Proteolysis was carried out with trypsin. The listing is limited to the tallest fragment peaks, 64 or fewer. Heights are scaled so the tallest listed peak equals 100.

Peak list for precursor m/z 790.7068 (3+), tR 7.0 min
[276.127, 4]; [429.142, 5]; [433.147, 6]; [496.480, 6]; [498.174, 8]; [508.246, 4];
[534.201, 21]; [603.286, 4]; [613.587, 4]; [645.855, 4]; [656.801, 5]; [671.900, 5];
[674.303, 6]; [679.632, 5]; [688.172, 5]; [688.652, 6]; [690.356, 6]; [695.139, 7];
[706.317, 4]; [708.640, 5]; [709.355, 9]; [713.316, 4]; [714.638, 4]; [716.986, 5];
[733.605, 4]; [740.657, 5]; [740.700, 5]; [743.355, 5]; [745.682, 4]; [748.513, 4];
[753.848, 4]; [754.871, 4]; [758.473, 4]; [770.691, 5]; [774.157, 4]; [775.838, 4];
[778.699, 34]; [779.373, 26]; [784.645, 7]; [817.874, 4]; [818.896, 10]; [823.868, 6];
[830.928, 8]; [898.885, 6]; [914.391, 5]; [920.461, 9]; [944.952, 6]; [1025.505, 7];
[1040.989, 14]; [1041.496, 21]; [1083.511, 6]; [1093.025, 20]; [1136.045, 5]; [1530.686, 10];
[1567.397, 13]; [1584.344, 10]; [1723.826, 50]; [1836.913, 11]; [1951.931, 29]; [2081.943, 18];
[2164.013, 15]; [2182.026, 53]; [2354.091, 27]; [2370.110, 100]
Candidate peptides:
1. TSTEDISQERAENSIQVSM(ox)TK - 0.99
Modified residues: oxidation on M19
Backbone bonds with an ion: 11 of 20
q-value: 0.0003
From protein: DNA/RNA-binding protein Alba 3, putative (ALBA3, A0A0Y9YAR9)
Location: 2-22
Observed mass: 2369.099 Da
Order taken from the database: T1-S2, R10-E12, N13-I15, Q16-V17, S18-K21
Identified fragments:
[276.127, 4] n/a; [429.142, 5] n/a; [433.147, 6] n/a; [496.480, 6] n/a; [498.174, 8] n/a; [508.246, 4] n/a;
[534.201, 21] b5; [603.286, 4] y11-H2O 2+; [613.587, 4] n/a; [645.855, 4] n/a; [656.801, 5] n/a; [671.900, 5] n/a;
[674.303, 6] b12 2+; [679.632, 5] n/a; [688.172, 5] n/a; [688.652, 6] n/a; [690.356, 6] y12 2+; [695.139, 7] n/a;
[706.317, 4] n/a; [708.640, 5] n/a; [709.355, 9] y6; [713.316, 4] n/a; [714.638, 4] n/a; [716.986, 5] n/a;
[733.605, 4] n/a; [740.657, 5] n/a; [740.700, 5] n/a; [743.355, 5] n/a; [745.682, 4] n/a; [748.513, 4] n/a;
[753.848, 4] n/a; [754.871, 4] y13 2+; [758.473, 4] n/a; [770.691, 5] n/a; [774.157, 4] n/a; [775.838, 4] n/a;
[778.699, 34] n/a; [779.373, 26] n/a; [784.645, 7] n/a; [817.874, 4] n/a; [818.896, 10] y14 2+; [823.868, 6] n/a;
[830.928, 8] n/a; [898.885, 6] n/a; [914.391, 5] n/a; [920.461, 9] n/a; [944.952, 6] b17 2+; [1025.505, 7] n/a;
[1040.989, 14] y18 2+; [1041.496, 21] y18 2+ 13C; [1083.511, 6] n/a; [1093.025, 20] n/a; [1136.045, 5] n/a; [1530.686, 10] n/a;
[1567.397, 13] n/a; [1584.344, 10] n/a; [1723.826, 50] y15; [1836.913, 11] y16; [1951.931, 29] y17; [2081.943, 18] n/a;
[2164.013, 15] y19-H2O; [2182.026, 53] y19; [2354.091, 27] n/a; [2370.110, 100] p